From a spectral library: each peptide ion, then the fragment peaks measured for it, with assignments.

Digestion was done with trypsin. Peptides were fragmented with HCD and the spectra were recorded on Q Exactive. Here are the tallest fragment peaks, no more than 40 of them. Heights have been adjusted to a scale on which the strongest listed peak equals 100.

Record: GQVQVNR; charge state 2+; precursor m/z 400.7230
mz=110.072 rel_int=29
mz=112.087 rel_int=9 id=R-NH3 immonium
mz=120.080 rel_int=9
mz=129.066 rel_int=23
mz=129.103 rel_int=31
mz=141.066 rel_int=14
mz=152.035 rel_int=12
mz=158.093 rel_int=20 id=a2
mz=166.062 rel_int=16
mz=169.061 rel_int=42 id=b2-NH3
mz=175.119 rel_int=73 id=y1
mz=183.113 rel_int=16
mz=186.087 rel_int=85 id=b2
mz=197.129 rel_int=18
mz=215.139 rel_int=25
mz=228.134 rel_int=13 id=internal QV
mz=240.134 rel_int=10
mz=253.973 rel_int=11
mz=257.137 rel_int=15
mz=268.107 rel_int=28
mz=272.136 rel_int=11 id=y2-NH3
mz=277.540 rel_int=9
mz=285.134 rel_int=100
mz=289.085 rel_int=16
mz=289.161 rel_int=20 id=y2
mz=311.080 rel_int=10
mz=317.193 rel_int=9
mz=365.183 rel_int=11
mz=367.209 rel_int=10
mz=383.199 rel_int=11
mz=384.233 rel_int=16
mz=385.217 rel_int=14
mz=388.231 rel_int=37 id=y3
mz=488.258 rel_int=24
mz=498.279 rel_int=8 id=y4-H2O
mz=499.268 rel_int=17 id=y4-NH3
mz=515.326 rel_int=11
mz=516.289 rel_int=67 id=y4
mz=559.292 rel_int=34
mz=615.358 rel_int=90 id=y5
ID confidence: 0.98

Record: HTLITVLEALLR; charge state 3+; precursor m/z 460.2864
mz=110.072 rel_int=15 id=H immonium
mz=133.086 rel_int=10
mz=135.081 rel_int=7
mz=158.092 rel_int=6 id=y1-NH3
mz=175.119 rel_int=37 id=y1
mz=192.979 rel_int=7
mz=210.148 rel_int=8
mz=215.139 rel_int=16 id=internal TL
mz=239.114 rel_int=28 id=b2
mz=243.135 rel_int=9 id=internal LE
mz=271.175 rel_int=17 id=y2-NH3
mz=274.662 rel_int=6 id=b5-H2O²⁺
mz=288.203 rel_int=17 id=y2
mz=290.161 rel_int=7
mz=295.193 rel_int=8
mz=301.931 rel_int=8
mz=314.170 rel_int=10 id=internal LEA
mz=324.199 rel_int=5 id=a3
mz=334.189 rel_int=5 id=b3-H2O
mz=341.305 rel_int=12
mz=342.308 rel_int=21
mz=352.199 rel_int=19 id=b3
mz=358.213 rel_int=12
mz=401.286 rel_int=23 id=y3
mz=414.239 rel_int=5
mz=447.272 rel_int=5 id=b4-H2O
mz=450.769 rel_int=6
mz=465.281 rel_int=17 id=b4
mz=472.325 rel_int=75 id=y4
mz=530.310 rel_int=8
mz=534.302 rel_int=8
mz=548.318 rel_int=53 id=b5-H2O
mz=566.331 rel_int=26 id=b5
mz=583.355 rel_int=14 id=y5-H2O
mz=601.367 rel_int=100 id=y5
mz=629.380 rel_int=9
mz=647.385 rel_int=32 id=b6-H2O
mz=665.398 rel_int=26 id=b6
mz=714.449 rel_int=47 id=y6
mz=813.511 rel_int=7 id=y7
ID confidence: 0.99

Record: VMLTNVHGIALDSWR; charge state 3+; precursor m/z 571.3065
mz=110.072 rel_int=10 id=H immonium
mz=120.081 rel_int=12
mz=129.102 rel_int=9
mz=136.076 rel_int=5
mz=155.118 rel_int=25
mz=173.129 rel_int=6
mz=175.119 rel_int=7 id=y1
mz=183.150 rel_int=10
mz=185.165 rel_int=65
mz=203.121 rel_int=20 id=a2
mz=211.144 rel_int=8
mz=213.160 rel_int=98
mz=231.117 rel_int=6 id=b2
mz=255.145 rel_int=11
mz=301.929 rel_int=4
mz=329.181 rel_int=4
mz=360.207 rel_int=15
mz=367.197 rel_int=4
mz=379.234 rel_int=5
mz=408.735 rel_int=80
mz=438.235 rel_int=5
mz=448.230 rel_int=8 id=y3
mz=450.270 rel_int=9
mz=527.781 rel_int=8 id=y9²⁺
mz=551.315 rel_int=4
mz=613.334 rel_int=9
mz=622.362 rel_int=4
mz=670.356 rel_int=4
mz=684.849 rel_int=5 id=y12²⁺
mz=688.367 rel_int=7
mz=719.409 rel_int=38
mz=741.397 rel_int=7 id=y13²⁺
mz=747.381 rel_int=7 id=y6
mz=798.453 rel_int=5
mz=816.461 rel_int=100
mz=847.446 rel_int=4
mz=917.486 rel_int=17 id=y8
mz=929.541 rel_int=11
mz=1054.554 rel_int=11 id=y9
mz=1055.543 rel_int=7
ID confidence: 0.99

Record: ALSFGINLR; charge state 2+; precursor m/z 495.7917
mz=110.072 rel_int=3
mz=119.415 rel_int=2
mz=120.081 rel_int=28 id=F immonium
mz=129.102 rel_int=4
mz=136.075 rel_int=3
mz=157.134 rel_int=99 id=a2
mz=159.095 rel_int=2
mz=175.119 rel_int=13 id=y1
mz=185.128 rel_int=38 id=b2
mz=188.071 rel_int=2
mz=189.103 rel_int=2
mz=201.123 rel_int=4 id=internal LS
mz=207.113 rel_int=30 id=internal SF-CO
mz=228.135 rel_int=5 id=internal IN
mz=235.108 rel_int=7 id=internal SF
mz=239.601 rel_int=2
mz=254.150 rel_int=11 id=b3-H2O
mz=271.176 rel_int=3 id=y2-NH3
mz=272.161 rel_int=7 id=b3
mz=274.118 rel_int=4 id=internal SFG-H2O
mz=285.157 rel_int=4 id=internal GIN
mz=292.130 rel_int=5 id=internal SFG
mz=333.127 rel_int=2
mz=355.683 rel_int=2
mz=360.213 rel_int=3 id=y6²⁺
mz=373.225 rel_int=2
mz=385.219 rel_int=5 id=y3-NH3
mz=394.723 rel_int=2 id=y7-H2O²⁺
mz=402.248 rel_int=10 id=y3
mz=403.245 rel_int=2
mz=502.231 rel_int=2
mz=515.328 rel_int=11 id=y4
mz=572.352 rel_int=70 id=y5
mz=572.454 rel_int=4
mz=589.345 rel_int=4
mz=719.420 rel_int=36 id=y6
mz=789.432 rel_int=3 id=y7-NH3
mz=806.452 rel_int=100 id=y7
mz=816.437 rel_int=6
ID confidence: 0.99

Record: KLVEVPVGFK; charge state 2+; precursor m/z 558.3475
mz=110.072 rel_int=8
mz=120.081 rel_int=18 id=F immonium
mz=129.102 rel_int=100 id=y1-H2O
mz=130.087 rel_int=7 id=y1-NH3
mz=136.076 rel_int=6
mz=147.113 rel_int=12 id=y1
mz=156.077 rel_int=3
mz=175.119 rel_int=6
mz=183.148 rel_int=6
mz=185.165 rel_int=6 id=internal LV-CO
mz=197.165 rel_int=9
mz=201.123 rel_int=5 id=internal VE-CO
mz=213.159 rel_int=4 id=internal LV
mz=214.192 rel_int=3 id=a2
mz=219.150 rel_int=7
mz=224.175 rel_int=5 id=b2-H2O
mz=225.160 rel_int=6 id=b2-NH3
mz=229.118 rel_int=4 id=internal VE
mz=242.187 rel_int=8 id=b2
mz=247.144 rel_int=4
mz=254.150 rel_int=4 id=internal PVG
mz=294.182 rel_int=5 id=y2
mz=323.243 rel_int=3 id=b3-H2O
mz=341.255 rel_int=4 id=b3
mz=342.202 rel_int=4 id=internal LVE
mz=351.203 rel_int=14 id=y3
mz=373.222 rel_int=4
mz=401.215 rel_int=4
mz=417.222 rel_int=6
mz=530.306 rel_int=17
mz=547.324 rel_int=52 id=y5
mz=549.831 rel_int=5 id=prec-NH3²⁺
mz=569.365 rel_int=5 id=b5
mz=629.375 rel_int=11
mz=646.393 rel_int=12 id=y6
mz=775.438 rel_int=16 id=y7
mz=822.505 rel_int=4 id=b8
mz=874.505 rel_int=43 id=y8
mz=929.491 rel_int=4
mz=987.588 rel_int=18 id=y9
ID confidence: 0.99

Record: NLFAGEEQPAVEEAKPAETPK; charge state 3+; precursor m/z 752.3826
mz=110.072 rel_int=12
mz=120.081 rel_int=52 id=F immonium
mz=129.102 rel_int=25 id=y1-H2O
mz=136.076 rel_int=18
mz=141.102 rel_int=9 id=internal PA-CO
mz=147.077 rel_int=7
mz=147.113 rel_int=12 id=y1
mz=155.119 rel_int=8
mz=169.097 rel_int=9 id=internal PA
mz=173.129 rel_int=16
mz=183.113 rel_int=12
mz=187.071 rel_int=13 id=internal GE
mz=191.117 rel_int=10
mz=200.139 rel_int=100 id=a2
mz=207.485 rel_int=11
mz=207.507 rel_int=8
mz=228.135 rel_int=39 id=b2
mz=244.165 rel_int=22 id=y2
mz=258.109 rel_int=16 id=internal EQ
mz=269.161 rel_int=9
mz=316.116 rel_int=10 id=internal GEE
mz=316.162 rel_int=8
mz=357.190 rel_int=7 id=b3-H2O
mz=369.141 rel_int=7
mz=375.203 rel_int=38 id=b3
mz=387.154 rel_int=7
mz=642.340 rel_int=28 id=y6
mz=683.868 rel_int=28 id=y13²⁺
mz=738.888 rel_int=8 id=y14-H2O²⁺
mz=739.376 rel_int=9 id=y14-NH3²⁺
mz=770.440 rel_int=10 id=y7
mz=841.477 rel_int=9 id=y8
mz=905.440 rel_int=13 id=y17²⁺
mz=940.958 rel_int=10 id=y18²⁺
mz=970.512 rel_int=7 id=y9
mz=1014.488 rel_int=10 id=y19²⁺
mz=1041.521 rel_int=9
mz=1099.557 rel_int=14 id=y10
mz=1366.729 rel_int=41 id=y13
mz=1367.713 rel_int=19
ID confidence: 0.99